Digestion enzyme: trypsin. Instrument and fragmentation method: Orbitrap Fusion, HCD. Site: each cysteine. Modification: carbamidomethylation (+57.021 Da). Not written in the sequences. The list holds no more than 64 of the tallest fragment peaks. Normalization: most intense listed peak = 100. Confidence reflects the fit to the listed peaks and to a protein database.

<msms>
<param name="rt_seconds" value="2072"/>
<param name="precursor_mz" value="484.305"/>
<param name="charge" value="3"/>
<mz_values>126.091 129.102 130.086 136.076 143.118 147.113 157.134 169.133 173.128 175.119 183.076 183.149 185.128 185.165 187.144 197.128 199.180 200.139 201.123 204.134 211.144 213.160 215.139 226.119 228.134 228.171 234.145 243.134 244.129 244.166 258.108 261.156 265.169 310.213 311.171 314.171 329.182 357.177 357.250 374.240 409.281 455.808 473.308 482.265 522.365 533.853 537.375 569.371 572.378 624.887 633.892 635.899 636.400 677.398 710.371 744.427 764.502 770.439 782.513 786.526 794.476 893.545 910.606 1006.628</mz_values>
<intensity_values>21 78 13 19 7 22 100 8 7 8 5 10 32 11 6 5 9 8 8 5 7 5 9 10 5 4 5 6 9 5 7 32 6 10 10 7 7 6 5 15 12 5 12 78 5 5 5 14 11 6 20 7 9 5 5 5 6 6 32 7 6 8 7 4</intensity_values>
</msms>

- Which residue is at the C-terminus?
  Lysine, K.

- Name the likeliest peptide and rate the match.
  1. ALEAGVKPIVVINK: 0.99

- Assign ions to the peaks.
  147.113 y1, 261.156 y2, 374.240 y3, 473.308 y4, 572.378 y5, 782.513 y7, 910.606 y8, 455.808 y8++, 533.853 y10++, 569.371 y11++, 633.892 y12++, 185.128 b2, 314.171 b3, 129.102 y1-H2O, 130.086 y1-NH3, 244.129 y2-NH3, 624.887 y12-H2O++, 157.134 a2, 183.149 internal PI-CO, 185.165 internal IV-CO, 200.139 internal IN-CO, 211.144 internal PI, 213.160 internal IV, 215.139 internal LE-CO, 228.134 internal IN, 228.171 internal VK, 243.134 internal LE, 258.108 internal EAG, 310.213 internal PIV, 357.177 internal EAGV, 409.281 internal PIVV, 522.365 internal PIVVI

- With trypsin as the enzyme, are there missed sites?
  Zero missed sites.

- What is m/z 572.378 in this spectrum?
  The peak at m/z 572.378 belongs to y5, i.e. the last 5 residues (VVINK), charge 1+.